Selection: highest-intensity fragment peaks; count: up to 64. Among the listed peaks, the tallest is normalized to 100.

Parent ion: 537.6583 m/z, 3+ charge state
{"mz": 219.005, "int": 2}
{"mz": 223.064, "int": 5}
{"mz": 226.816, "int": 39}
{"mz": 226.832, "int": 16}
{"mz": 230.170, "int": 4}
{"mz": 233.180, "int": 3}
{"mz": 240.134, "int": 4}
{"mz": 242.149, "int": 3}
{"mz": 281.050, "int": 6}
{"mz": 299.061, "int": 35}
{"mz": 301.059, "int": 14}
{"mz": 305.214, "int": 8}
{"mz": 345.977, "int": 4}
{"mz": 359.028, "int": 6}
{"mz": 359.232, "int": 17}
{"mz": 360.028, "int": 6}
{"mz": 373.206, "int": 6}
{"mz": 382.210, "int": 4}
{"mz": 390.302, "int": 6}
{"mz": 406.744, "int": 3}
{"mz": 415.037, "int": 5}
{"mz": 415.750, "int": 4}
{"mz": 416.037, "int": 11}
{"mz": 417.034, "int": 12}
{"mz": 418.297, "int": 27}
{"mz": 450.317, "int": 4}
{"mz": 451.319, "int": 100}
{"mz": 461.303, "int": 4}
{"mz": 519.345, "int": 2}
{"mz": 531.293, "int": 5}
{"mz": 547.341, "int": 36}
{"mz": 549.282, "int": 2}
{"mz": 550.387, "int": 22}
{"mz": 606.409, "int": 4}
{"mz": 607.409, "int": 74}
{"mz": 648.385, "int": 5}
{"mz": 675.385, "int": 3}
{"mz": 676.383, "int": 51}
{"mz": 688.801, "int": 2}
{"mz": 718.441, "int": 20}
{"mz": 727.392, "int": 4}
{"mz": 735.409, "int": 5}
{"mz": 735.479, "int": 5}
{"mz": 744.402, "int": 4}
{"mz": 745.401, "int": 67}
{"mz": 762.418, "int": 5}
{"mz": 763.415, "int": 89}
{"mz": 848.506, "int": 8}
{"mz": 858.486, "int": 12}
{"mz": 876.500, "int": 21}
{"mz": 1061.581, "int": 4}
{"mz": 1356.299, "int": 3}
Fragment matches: 242.15 int LQ, 305.21 intact tag, 390.30 a1, 418.30 b1, 451.32 y1, 519.35 a2, 547.34 b2, 550.39 y2, 607.41 y3, 648.39 a3, 676.38 b3, 718.44 y4-NH3, 745.40 b4-H2O, 763.42 b4, 848.51 a5, 858.49 b5-H2O, 876.50 b5, 1061.58 b7
Peptide call: [TMTpro]-LEESLQGVK[TMTpro]
P(correct): 0.99
Chemical formula: C59[13C]14H125N13[15N]4O22
Precursor error: -0.3 ppm
Explained intensity: 69%
Bond coverage: 8 of 8
Source protein: Uncharacterized protein (Bd1883, Q6MLX0)
Residues: 39-47
Organism: Bdellovibrio bacteriovorus
Measured neutral mass: 1609.953 Da
Residues whose order the peaks leave open: none

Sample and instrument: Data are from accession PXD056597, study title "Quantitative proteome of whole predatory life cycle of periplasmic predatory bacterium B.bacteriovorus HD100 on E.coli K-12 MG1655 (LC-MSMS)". Sample species: Bdellovibrio bacteriovorus HD100. Experimental condition: strain: HD100 and K-12 MG1655; material: cell pellet; genotype: wild type; medium: Ca/HEPES buffer. Proteolysis: trypsin. The spectra were recorded on Orbitrap Fusion Lumos.